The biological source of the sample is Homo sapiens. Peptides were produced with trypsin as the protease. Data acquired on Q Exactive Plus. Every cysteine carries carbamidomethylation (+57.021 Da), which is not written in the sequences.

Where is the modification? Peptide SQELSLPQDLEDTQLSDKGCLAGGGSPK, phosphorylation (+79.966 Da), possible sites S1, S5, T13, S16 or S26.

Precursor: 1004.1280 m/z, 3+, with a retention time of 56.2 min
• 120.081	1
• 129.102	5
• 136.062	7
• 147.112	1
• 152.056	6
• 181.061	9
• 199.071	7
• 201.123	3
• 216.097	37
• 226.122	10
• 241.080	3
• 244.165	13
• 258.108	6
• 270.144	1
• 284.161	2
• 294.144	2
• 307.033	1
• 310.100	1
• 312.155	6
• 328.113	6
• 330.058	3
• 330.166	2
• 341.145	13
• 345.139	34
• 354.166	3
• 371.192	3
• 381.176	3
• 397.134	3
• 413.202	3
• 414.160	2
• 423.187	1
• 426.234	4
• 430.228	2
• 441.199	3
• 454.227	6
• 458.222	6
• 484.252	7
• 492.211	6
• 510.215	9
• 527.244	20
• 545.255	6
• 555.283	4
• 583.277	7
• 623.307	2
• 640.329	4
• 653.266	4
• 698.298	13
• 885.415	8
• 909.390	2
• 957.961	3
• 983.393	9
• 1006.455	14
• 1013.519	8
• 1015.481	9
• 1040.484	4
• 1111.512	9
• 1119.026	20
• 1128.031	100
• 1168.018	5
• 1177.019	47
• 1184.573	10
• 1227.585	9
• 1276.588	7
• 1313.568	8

S26 bears the modification, and the peptide is SQELSLPQDLEDTQLSDKGCLAGGGS(ph)PK. The fragment evidence, y7 at 653.266 and y10 at 983.393, agrees with S26 but not with S16. Modification at S26 explains y7 at 653.266 and y10 at 983.393; modification at T13 does not. Supporting ion data: b5 at 545.255, y10 at 983.393 and y22++ at 1177.019. Fit: S26, not S5.

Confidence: confident, 99%
Annotated peaks: y1-H2O = 129.102, y1 = 147.112, b2-NH3 = 199.071, int(LS) = 201.123, b2 = 216.097, y2 = 244.165, int(QE) = 258.108, int(ELS-H2O) = 312.155, b3-NH3 = 328.113, int(ELS) = 330.166, int(PQD) = 341.145, b3 = 345.139, int(QEL) = 371.192, int(SLPQ) = 426.234, a4 = 430.228, b4-NH3 = 441.199, int(LPQD) = 454.227, b4 = 458.222, y6-H3PO4 = 484.252, b5-H2O = 527.244, b5 = 545.255, y7-H3PO4 = 555.283, b6-H2O = 640.329, y7 = 653.266, int(PQDLED) = 698.298, y10-H3PO4 = 885.415, y19-H3PO4++ = 957.961, y10 = 983.393, y11-H3PO4 = 1013.519, y20-H3PO4++ = 1015.481, y22-H3PO4++ = 1128.031, y22-H2O++ = 1168.018, y22++ = 1177.019, y23-H3PO4++ = 1184.573